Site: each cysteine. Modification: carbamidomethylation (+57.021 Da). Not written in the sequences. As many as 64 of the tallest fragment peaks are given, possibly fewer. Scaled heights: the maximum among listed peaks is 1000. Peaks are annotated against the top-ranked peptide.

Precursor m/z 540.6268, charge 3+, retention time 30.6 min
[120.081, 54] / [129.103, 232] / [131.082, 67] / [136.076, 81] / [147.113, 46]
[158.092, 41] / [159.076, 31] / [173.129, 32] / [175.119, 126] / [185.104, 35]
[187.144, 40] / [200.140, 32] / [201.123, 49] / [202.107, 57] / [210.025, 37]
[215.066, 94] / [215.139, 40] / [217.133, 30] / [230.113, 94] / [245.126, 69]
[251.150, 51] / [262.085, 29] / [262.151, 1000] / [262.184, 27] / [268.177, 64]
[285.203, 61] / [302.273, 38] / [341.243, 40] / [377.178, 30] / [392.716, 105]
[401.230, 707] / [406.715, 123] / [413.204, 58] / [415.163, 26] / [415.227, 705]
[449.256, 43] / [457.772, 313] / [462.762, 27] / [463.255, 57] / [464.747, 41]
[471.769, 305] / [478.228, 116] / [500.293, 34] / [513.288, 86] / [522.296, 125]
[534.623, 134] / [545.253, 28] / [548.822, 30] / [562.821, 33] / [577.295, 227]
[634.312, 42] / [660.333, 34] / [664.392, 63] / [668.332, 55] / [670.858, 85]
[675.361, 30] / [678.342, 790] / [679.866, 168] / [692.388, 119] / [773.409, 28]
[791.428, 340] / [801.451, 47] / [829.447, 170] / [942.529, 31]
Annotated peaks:
175.119 → y1
262.151 → y2
377.178 → y3
478.228 → y4
577.295 → y5
678.342 → y6
791.428 → y7
464.747 → y8²⁺
285.203 → b2
692.388 → b5
829.447 → b6
415.227 → b6²⁺
942.529 → b7
471.769 → b7²⁺
522.296 → b8²⁺
679.866 → b11²⁺
158.092 → y1-NH3
245.126 → y2-NH3
660.333 → y6-H2O
773.409 → y7-H2O
268.177 → b2-NH3
675.361 → b5-NH3
406.715 → b6-NH3²⁺
462.762 → b7-H2O²⁺
463.255 → b7-NH3²⁺
513.288 → b8-H2O²⁺
562.821 → b9-H2O²⁺
670.858 → b11-H2O²⁺
664.392 → a5
801.451 → a6
534.623 → precursor-H2O³⁺
173.129 → internal-TV-CO
187.144 → internal-LT-CO
201.123 → internal-TV
215.139 → internal-LT
251.150 → internal-HL
401.230 → internal-RPF
545.253 → internal-PFYH
120.081 → Imm-F
136.076 → Imm-Y
Sequence: KRPFYHLTVTDSR
Estimated probability: 99%
Formula: C73H114N22O20 | Monoisotopic mass: 1618.8580 Da | Precursor error: +0.4 ppm

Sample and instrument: Proteins were proteolysed with trypsin. Instrument used: Q Exactive HF-X. Fragmentation used: HCD.